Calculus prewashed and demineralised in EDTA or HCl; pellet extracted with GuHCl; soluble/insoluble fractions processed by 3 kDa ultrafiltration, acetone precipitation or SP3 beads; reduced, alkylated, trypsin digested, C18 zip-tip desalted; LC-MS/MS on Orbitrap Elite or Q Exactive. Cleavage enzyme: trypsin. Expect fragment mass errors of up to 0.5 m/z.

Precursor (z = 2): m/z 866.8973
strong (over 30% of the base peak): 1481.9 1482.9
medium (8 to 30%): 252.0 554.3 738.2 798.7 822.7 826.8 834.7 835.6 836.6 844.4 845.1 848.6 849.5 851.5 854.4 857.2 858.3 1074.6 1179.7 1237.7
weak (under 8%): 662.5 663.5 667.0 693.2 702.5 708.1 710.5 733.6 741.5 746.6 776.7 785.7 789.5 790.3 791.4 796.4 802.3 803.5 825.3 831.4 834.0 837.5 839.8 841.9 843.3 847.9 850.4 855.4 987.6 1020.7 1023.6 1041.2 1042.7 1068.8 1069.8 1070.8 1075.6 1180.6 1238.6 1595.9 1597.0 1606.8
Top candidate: HNPFYSNYRPQFY
Est. probability: 99%
Modifications: none
Elemental formula: C83H105N21O21
Theoretical neutral mass: 1731.7794 Da
Explained intensity: 48%
Bond coverage: 8 of 12
Measured neutral mass: 1731.780 Da
Order not shown by the fragments: N7-Y8, P10-Y13
Fragment ions:
252.0 → b2
554.3 → y4
693.2 → y10++
710.5 → y5
741.5 → y11++
746.6 → b6
798.7 → y12++
858.3 → precursor-H2O++
987.6 → y7
1023.6 → b8
1074.6 → y8
1075.6 → y8 isotope
1179.7 → b9
1180.6 → b9 isotope
1237.7 → y9
1238.6 → y9 isotope
1481.9 → y11
1482.9 → y11 isotope
1595.9 → y12